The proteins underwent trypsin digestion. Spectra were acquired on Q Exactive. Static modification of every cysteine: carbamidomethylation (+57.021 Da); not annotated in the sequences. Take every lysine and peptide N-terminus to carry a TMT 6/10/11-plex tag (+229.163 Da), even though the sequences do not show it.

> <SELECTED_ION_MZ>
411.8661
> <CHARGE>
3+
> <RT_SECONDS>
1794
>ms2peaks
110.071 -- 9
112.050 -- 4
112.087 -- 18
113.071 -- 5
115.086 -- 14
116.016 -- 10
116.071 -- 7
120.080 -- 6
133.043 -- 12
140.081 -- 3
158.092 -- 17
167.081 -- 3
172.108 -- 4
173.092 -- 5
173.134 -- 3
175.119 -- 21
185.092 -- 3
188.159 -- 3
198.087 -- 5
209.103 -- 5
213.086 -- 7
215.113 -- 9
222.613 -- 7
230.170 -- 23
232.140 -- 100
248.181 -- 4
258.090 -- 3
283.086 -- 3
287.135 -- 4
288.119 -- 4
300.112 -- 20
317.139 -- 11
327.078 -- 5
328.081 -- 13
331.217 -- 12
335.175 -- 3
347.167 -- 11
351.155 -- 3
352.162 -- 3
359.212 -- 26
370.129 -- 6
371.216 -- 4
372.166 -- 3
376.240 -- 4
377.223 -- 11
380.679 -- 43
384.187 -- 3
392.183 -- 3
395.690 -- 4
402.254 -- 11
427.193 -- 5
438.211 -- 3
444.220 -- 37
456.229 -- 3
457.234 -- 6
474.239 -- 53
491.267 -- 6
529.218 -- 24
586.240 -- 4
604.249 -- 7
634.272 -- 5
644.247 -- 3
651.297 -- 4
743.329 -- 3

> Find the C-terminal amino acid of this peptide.
R, that is, arginine.

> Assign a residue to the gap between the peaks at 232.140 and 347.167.
The separation is 115.027, consistent with aspartate (D) at residue mass 115.027.

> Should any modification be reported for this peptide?
Yes. What should be reported: deamidation on N2.

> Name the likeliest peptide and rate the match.
  EN[Deamidated]CRPDGR | 99%

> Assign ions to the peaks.
175.12 y1 | 232.14 y2 | 347.17 y3 | 444.22 y4 | 222.61 y4++ | 380.68 y6++ | 359.21 b1 | 474.24 b2 | 634.27 b3 | 395.69 b4++ | 158.09 y1-NH3 | 215.11 y2-NH3 | 427.19 y4-NH3 | 743.33 y6-NH3 | 372.17 y6-NH3++ | 456.23 b2-H2O | 331.22 a1 | 185.09 int PD-CO | 213.09 int PD | 317.14 int CR | 529.22 int N[Deamidated]CRP | 112.09 immonium R-NH3 | 133.04 immonium C(cam) | 230.17 tag ion

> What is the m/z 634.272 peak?
m/z 634.272 is b3: the first 3 residues (ENC), charge 1+.

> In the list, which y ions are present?
y1, y2, y3, y4 and y6.

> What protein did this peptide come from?
Exosome complex component RRP43 (EXOSC8, Q96B26), residues 20 to 27.

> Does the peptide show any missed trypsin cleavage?
Count: 0.